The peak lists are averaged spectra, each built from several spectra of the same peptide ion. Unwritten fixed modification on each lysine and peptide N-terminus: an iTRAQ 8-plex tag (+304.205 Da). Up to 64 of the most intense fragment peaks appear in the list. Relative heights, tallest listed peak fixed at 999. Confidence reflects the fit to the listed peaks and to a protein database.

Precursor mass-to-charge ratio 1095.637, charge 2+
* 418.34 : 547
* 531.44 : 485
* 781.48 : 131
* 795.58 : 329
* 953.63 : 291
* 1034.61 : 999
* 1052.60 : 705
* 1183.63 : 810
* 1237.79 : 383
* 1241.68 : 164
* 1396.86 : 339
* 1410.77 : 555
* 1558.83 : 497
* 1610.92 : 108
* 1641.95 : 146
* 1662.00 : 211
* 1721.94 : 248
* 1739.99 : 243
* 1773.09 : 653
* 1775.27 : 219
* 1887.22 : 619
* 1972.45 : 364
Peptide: LITYGTVMGGLLSEK
Chance of being right: 99%
Modified residues: only the fixed ones; Elemental formula: C85[13C]14H168N22[15N]2O28S; Monoisotopic mass: 2189.2591 Da; Explained intensity: 77%; Bond coverage: 10 of 14; Order taken from the database: G5-T6, G9-L11, L12-S13
Ions assigned:
* 418.34 : 547 (b1)
* 531.44 : 485 (b2)
* 781.48 : 131 (unassigned)
* 795.58 : 329 (b4)
* 953.63 : 291 (b6)
* 1034.61 : 999 (b7-H2O)
* 1052.60 : 705 (b7)
* 1183.63 : 810 (b8)
* 1237.79 : 383 (y9)
* 1241.68 : 164 (unassigned)
* 1396.86 : 339 (unassigned)
* 1410.77 : 555 (b11)
* 1558.83 : 497 (y12)
* 1610.92 : 108 (b13)
* 1641.95 : 146 (y13-H2O)
* 1662.00 : 211 (unassigned)
* 1721.94 : 248 (b14-H2O)
* 1739.99 : 243 (b14)
* 1773.09 : 653 (y14)
* 1775.27 : 219 (unassigned)
* 1887.22 : 619 (unassigned)
* 1972.45 : 364 (unassigned)

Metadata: Sample source (organism): Arabidopsis thaliana. Frag. method: CID. The fragment scans are low resolution (about ±0.5 m/z).